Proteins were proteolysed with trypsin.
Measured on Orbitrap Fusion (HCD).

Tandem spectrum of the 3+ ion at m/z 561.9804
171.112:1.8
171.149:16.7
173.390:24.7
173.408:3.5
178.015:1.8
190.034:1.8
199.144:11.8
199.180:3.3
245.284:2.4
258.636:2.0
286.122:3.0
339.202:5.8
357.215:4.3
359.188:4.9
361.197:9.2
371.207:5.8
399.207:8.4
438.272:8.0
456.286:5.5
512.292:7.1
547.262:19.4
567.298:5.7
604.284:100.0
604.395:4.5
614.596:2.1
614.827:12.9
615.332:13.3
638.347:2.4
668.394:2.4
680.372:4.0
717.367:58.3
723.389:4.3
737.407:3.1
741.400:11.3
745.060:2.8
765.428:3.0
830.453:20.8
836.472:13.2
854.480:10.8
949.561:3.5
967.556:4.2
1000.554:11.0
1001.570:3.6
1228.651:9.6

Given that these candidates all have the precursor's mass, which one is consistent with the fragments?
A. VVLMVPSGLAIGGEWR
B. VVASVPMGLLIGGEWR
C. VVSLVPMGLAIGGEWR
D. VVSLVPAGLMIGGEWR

The peptide is VVASVPMGLLIGGEWR (B).

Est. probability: 99%
Peaks accounted for:
604.28  y5
717.37  y6
830.45  y7
547.26  y4
171.15  a2
615.33  y11++ M+1
836.47  b9-H2O
614.83  y11++
199.14  b2
741.40  b8
1000.55  y9
854.48  b9
1228.65  y11
361.20  y2
399.21  PMGL internal
438.27  b5-H2O
512.29  PMGLL internal
339.20  b4-H2O
456.29  b5
359.19  y6++
723.39  b8-H2O
357.22  b4
967.56  b10
949.56  b10-H2O
286.12  PMG internal
171.11  VA internal